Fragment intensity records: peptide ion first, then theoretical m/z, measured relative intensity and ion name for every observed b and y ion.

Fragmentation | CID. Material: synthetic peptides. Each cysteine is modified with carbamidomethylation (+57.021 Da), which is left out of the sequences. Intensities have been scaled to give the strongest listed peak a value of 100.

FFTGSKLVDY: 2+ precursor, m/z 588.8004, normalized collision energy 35
1029.525: 1.7 = y9
995.520: 27.7 = b9
882.457: 100.0 = y8
880.493: 62.7 = b8
781.424: 30.2 = b7
781.409: 30.2 = y7
724.388: 6.2 = y6
668.340: 3.4 = b6
637.356: 4.6 = y5
540.245: 2.8 = b5
515.266: 1.5 = y9²⁺
509.261: 3.3 = y4
498.263: 17.7 = b9²⁺
453.213: 1.5 = b4
441.732: 3.7 = y8²⁺
440.750: 0.8 = b8²⁺
396.192: 19.7 = b3
396.177: 19.7 = y3
297.108: 44.2 = y2
295.144: 37.6 = b2
182.081: 9.9 = y1

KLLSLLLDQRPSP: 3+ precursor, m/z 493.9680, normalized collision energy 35
925.510: 0.2 = y8
896.582: 2.5 = b8
812.426: 11.0 = y7
781.555: 10.2 = b7
699.342: 41.0 = y6
682.917: 100.0 = b12²⁺
676.401: 3.8 = y12²⁺
668.471: 54.9 = b6
639.401: 3.1 = b11²⁺
619.859: 3.3 = y11²⁺
590.874: 33.4 = b10²⁺
584.315: 20.8 = y5
563.317: 3.2 = y10²⁺
555.386: 19.0 = b5
512.824: 4.3 = b9²⁺
463.259: 10.7 = y8²⁺
456.257: 20.7 = y4
448.794: 11.5 = b8²⁺
442.302: 3.3 = b4
406.717: 41.3 = y7²⁺
391.281: 23.4 = b7²⁺
355.270: 6.5 = b3
350.175: 15.8 = y6²⁺
334.739: 8.6 = b6²⁺
300.155: 13.0 = y3
292.661: 2.5 = y5²⁺
278.197: 1.0 = b5²⁺
242.186: 2.0 = b2
203.103: 1.4 = y2

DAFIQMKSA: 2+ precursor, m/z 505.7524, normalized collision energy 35
921.450: 24.8 = b8
895.471: 0.3 = y8
834.418: 94.5 = b7
824.433: 42.8 = y7
706.323: 57.9 = b6
677.365: 79.2 = y6
575.282: 22.0 = b5
564.281: 95.1 = y5
461.229: 100.0 = b8²⁺
448.239: 29.4 = y8²⁺
447.224: 87.0 = b4
436.222: 36.0 = y4
417.713: 16.9 = b7²⁺
412.720: 50.7 = y7²⁺
339.186: 2.6 = y6²⁺
334.140: 67.2 = b3
305.182: 22.8 = y3
187.071: 14.4 = b2
177.087: 39.8 = y2

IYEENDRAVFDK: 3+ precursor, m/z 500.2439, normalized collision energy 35
991.448: 0.1 = b8
764.310: 0.2 = b6
735.415: 0.1 = y6
693.320: 43.2 = y11²⁺
676.810: 1.1 = b11²⁺
649.283: 0.4 = b5
619.296: 0.3 = b10²⁺
611.789: 100.0 = y10²⁺
579.314: 0.2 = y5
547.267: 4.2 = y9²⁺
545.762: 0.6 = b9²⁺
535.240: 0.2 = b4
508.277: 0.1 = y4
496.228: 0.1 = b8²⁺
482.746: 3.3 = y8²⁺
460.709: 0.2 = b7²⁺
425.725: 0.7 = y7²⁺
409.208: 0.3 = y3
406.197: 0.6 = b3
368.211: 0.3 = y6²⁺
290.160: 0.1 = y5²⁺
277.155: 7.9 = b2
262.140: 0.1 = y2
147.113: 0.1 = y1

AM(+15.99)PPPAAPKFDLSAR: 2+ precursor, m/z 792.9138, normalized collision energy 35
1410.709: 0.6 = b14
1366.748: 2.6 = y13
1339.672: 0.1 = b13
1269.695: 2.6 = y12
1252.639: 1.6 = b12
1172.642: 2.2 = y11
1139.555: 1.8 = b11
1075.589: 0.9 = y10
1024.528: 0.5 = b10
1004.552: 1.3 = y9
933.515: 3.6 = y8
877.460: 0.4 = b9
836.462: 0.1 = y7
757.395: 3.4 = y14²⁺
749.365: 3.9 = b8
708.367: 1.0 = y6
705.858: 1.1 = b14²⁺
683.878: 100.0 = y13²⁺
670.339: 1.6 = b13²⁺
652.312: 1.1 = b7
635.351: 7.5 = y12²⁺
626.823: 0.9 = b12²⁺
586.825: 4.5 = y11²⁺
581.275: 1.1 = b6
570.281: 0.7 = b11²⁺
561.299: 0.4 = y5
538.298: 0.6 = y10²⁺
512.768: 0.7 = b10²⁺
510.238: 0.8 = b5
467.261: 0.4 = y8²⁺
446.272: 3.3 = y4
439.234: 0.6 = b9²⁺
413.185: 0.5 = b4
333.188: 1.8 = y3
316.133: 0.8 = b3
246.156: 0.2 = y2

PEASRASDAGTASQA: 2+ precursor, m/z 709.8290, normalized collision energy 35
1321.598: 1.0 = y14
1201.544: 29.2 = b13
1192.555: 11.1 = y13
1121.518: 5.9 = y12
1114.512: 60.0 = b12
1043.475: 34.5 = b11
1034.486: 2.5 = y11
942.428: 19.5 = b10
885.406: 45.9 = b9
878.385: 5.9 = y10
814.369: 65.2 = b8
807.348: 5.5 = y9
720.316: 2.4 = y8
699.342: 14.9 = b7
665.305: 100.0 = b14²⁺
661.303: 3.5 = y14²⁺
612.310: 20.4 = b6
605.289: 37.6 = y7
601.276: 24.2 = b13²⁺
596.781: 1.8 = y13²⁺
557.760: 11.8 = b12²⁺
541.273: 14.3 = b5
534.252: 15.2 = y6
522.241: 10.2 = b11²⁺
477.230: 6.8 = y5
471.717: 2.1 = b10²⁺
443.207: 1.8 = b9²⁺
407.688: 0.9 = b8²⁺
385.172: 1.9 = b4
376.183: 8.9 = y4
350.175: 1.1 = b7²⁺
305.146: 12.0 = y3
298.140: 6.1 = b3
227.103: 6.8 = b2
218.114: 6.2 = y2

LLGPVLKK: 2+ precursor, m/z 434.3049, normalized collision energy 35
754.519: 6.0 = y7
721.497: 3.6 = b7
641.434: 100.0 = y6
593.402: 3.0 = b6
584.413: 8.3 = y5
487.360: 0.6 = y4
480.318: 1.4 = b5
388.292: 1.4 = y3
381.250: 0.1 = b4
377.763: 14.3 = y7²⁺
321.221: 16.6 = y6²⁺
292.710: 0.5 = y5²⁺
284.197: 4.3 = b3
275.208: 1.3 = y2
244.184: 0.1 = y4²⁺
227.175: 18.4 = b2
147.113: 1.7 = y1

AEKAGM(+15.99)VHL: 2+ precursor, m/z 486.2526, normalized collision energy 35
900.461: 0.1 = y8
840.403: 2.9 = b8
771.418: 21.7 = y7
703.344: 10.8 = b7
643.323: 67.4 = y6
604.276: 5.3 = b6
572.286: 37.4 = y5
515.265: 3.6 = y4
457.241: 3.7 = b5
450.734: 11.6 = y8²⁺
420.705: 75.3 = b8²⁺
400.219: 19.6 = b4
386.213: 100.0 = y7²⁺
368.229: 8.1 = y3
352.176: 0.8 = b7²⁺
329.182: 9.1 = b3
322.165: 0.6 = y6²⁺
269.161: 13.6 = y2
258.136: 1.0 = y4²⁺
229.124: 1.2 = b5²⁺
201.087: 9.1 = b2
132.102: 0.1 = y1

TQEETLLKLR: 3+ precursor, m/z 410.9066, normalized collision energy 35
1001.599: 0.1 = y8
872.556: 0.1 = y7
815.415: 0.1 = b7
743.514: 0.6 = y6
702.330: 0.6 = b6
642.466: 0.6 = y5
589.246: 0.6 = b5
565.332: 12.9 = y9²⁺
529.382: 3.1 = y4
501.303: 100.0 = y8²⁺
488.199: 1.3 = b4
472.258: 0.4 = b8²⁺
436.782: 9.3 = y7²⁺
416.298: 2.5 = y3
372.261: 8.7 = y6²⁺
359.156: 2.1 = b3
321.737: 1.1 = y5²⁺
288.203: 2.2 = y2
265.195: 1.3 = y4²⁺
230.114: 16.1 = b2
208.653: 0.3 = y3²⁺
175.119: 1.1 = y1
144.605: 0.1 = y2²⁺